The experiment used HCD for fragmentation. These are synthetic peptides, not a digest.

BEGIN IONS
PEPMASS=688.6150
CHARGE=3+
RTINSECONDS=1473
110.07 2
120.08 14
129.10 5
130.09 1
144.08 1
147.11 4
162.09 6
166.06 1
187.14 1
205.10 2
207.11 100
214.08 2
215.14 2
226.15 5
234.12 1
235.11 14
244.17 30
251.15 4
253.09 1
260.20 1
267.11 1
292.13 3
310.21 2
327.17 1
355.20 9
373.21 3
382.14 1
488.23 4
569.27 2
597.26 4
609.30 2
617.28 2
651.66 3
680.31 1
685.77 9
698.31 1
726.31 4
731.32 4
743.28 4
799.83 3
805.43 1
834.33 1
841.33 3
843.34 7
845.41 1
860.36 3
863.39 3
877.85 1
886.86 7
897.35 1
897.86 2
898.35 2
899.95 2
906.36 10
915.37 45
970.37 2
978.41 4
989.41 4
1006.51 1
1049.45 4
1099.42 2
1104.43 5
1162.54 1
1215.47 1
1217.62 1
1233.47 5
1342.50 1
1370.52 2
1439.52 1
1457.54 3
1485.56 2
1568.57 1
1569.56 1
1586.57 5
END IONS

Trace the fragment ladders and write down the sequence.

The precursor has m/z 688.6150 and charge 3+, which gives a neutral mass of 2062.823 Da.

In the y series, reading runs from the C-terminus and begins at water plus a proton (19.018):
y1 147.11: +128.09 = K
y2 244.17: +97.06 = P
y3 373.21: +129.04 = E
y4 488.23: +115.02 = D
y5 617.28: +129.05 = E
y6 731.32: +114.04 = N
y7 860.36: +129.04 = E
y8 989.41: +129.05 = E
y9 1104.43: +115.02 = D
y10 1233.47: +129.04 = E
y11 1370.52: +137.05 = H
y12 1485.56: +115.04 = D
The gap from the last y ion to the whole peptide (MH+) is 578.27, which corresponds to a gap (residues unknown)

The b series is read from the N-terminus and starts from a proton (1.007):
b2 235.11: +234.10 = maybe A + Y, or F + S, or H + P; order not shown
b3 292.13: +57.02 = G

Between the cleavages of b 292.13 and y 1485.56, by the precursor mass: 287.15 = maybe M + R; order not shown

The steps fix (234.10 Da)G(287.15 Da)DHEDEENEDEPK, where a mass stands for residues that they leave open.

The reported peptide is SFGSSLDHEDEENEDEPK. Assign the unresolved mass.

The gap of 234.10 is SF, calculated 234.100.
The gap of 287.15 is SSL, calculated 287.148.
Peptide mass: 2062.824 Da (calculated).

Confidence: 99%
Explained peaks: 207.11 = a_2, 915.37 = y_16^2, 244.17 = y_2, 235.11 = b_2, 120.08 = imm F, 906.36 = y_16-H2O^2, 685.77 = y_11^2, 355.20 = y_3-H2O, 886.86 = y_15^2, 843.34 = y_14^2, 226.15 = y_2-H2O, 1104.43 = y_9, 129.10 = y_1-H2O, 1233.47 = y_10, 989.41 = y_8, 743.28 = y_12^2, 488.23 = y_4, 147.11 = y_1, 731.32 = y_6, 799.83 = y_13^2, 292.13 = b_3, 373.21 = y_3, 860.36 = y_7, 110.07 = imm H, 1370.52 = y_11, 1485.56 = y_12, 617.28 = y_5, 205.10 = internal-FG, 834.33 = y_14-H2O^2, 1215.47 = y_10-H2O, 877.85 = y_15-H2O^2, 130.09 = y_1-NH3, 253.09 = internal-DH, 267.11 = internal-HE, 382.14 = internal-DHE